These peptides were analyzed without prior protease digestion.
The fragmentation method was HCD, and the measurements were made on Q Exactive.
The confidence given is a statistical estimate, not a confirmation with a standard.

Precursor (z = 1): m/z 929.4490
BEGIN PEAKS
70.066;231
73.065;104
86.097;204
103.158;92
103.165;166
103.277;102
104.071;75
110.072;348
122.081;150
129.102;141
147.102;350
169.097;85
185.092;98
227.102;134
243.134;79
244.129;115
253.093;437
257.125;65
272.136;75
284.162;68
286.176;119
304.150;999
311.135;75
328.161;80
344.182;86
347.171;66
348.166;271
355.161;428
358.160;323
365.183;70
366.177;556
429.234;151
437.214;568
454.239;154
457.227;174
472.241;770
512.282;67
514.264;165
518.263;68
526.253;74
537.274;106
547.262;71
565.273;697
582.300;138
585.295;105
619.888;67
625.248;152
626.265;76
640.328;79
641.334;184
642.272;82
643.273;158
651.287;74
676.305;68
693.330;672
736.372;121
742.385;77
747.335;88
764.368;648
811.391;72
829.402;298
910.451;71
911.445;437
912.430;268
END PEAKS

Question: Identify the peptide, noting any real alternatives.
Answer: HDIAQQAF 0.99

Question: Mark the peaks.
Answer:
| m/z | ion |
|---|---|
| 565.27 | b5 |
| 693.33 | b6 |
| 764.37 | b7 |
| 437.21 | b4 |
| 366.18 | b3 |
| 253.09 | b2 |
| 911.45 | prec-H2O |
| 110.07 | immonium H |
| 86.10 | immonium L/I |
| 736.37 | a7 |
| 537.27 | a5 |
| 747.34 | b7-NH3 |
| 328.16 | internal AQQ |
| 547.26 | b5-H2O |
| 365.18 | y3 |
| 676.31 | b6-NH3 |
| 347.17 | y3-H2O |
Likely co-fragmented peptide: IEDVPAPST, charge 1, m/z 928.46; its peaks: b2 243.13, y3 304.15, b3 358.16, b4 457.23, y5 472.24